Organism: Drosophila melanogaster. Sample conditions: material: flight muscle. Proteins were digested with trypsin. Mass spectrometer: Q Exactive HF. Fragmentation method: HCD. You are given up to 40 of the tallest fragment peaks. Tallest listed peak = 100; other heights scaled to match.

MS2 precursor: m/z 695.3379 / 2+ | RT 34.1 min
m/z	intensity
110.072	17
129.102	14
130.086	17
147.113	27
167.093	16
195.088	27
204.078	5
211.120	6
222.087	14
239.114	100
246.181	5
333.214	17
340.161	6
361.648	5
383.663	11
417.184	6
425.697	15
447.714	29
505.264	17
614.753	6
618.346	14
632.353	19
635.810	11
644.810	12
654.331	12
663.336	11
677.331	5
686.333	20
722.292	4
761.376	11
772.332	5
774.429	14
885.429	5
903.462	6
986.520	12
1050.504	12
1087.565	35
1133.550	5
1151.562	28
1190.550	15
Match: THTM(+15.99)EGVIGDSVK
Est. probability: 99%
Modifications: oxidation on M4
Mass error: +0.5 ppm
Share of listed intensity explained: 67%
Precursor neutral mass: 1388.661 Da
Stretches of unproven order: M4-E5, G6-V7, G9-D10
Fragment matches: b2 = 239.114, y11-CH4SO = 1087.565, y11 = 1151.562, y1 = 147.113, prec-H2O(2+) = 686.333, y5 = 505.264, y1-NH3 = 130.086, y3 = 333.214, imm H = 110.072, y6 = 618.346, y1-H2O = 129.102, y8 = 774.429, y12(2+) = 644.810, y10-CH4SO = 986.520, y10 = 1050.504, prec-CH4SO(2+) = 663.336, y12-H2O(2+) = 635.810, b3 = 340.161, a2 = 211.120, b7 = 772.332, y11-H2O = 1133.550, y2 = 246.181, b8 = 885.429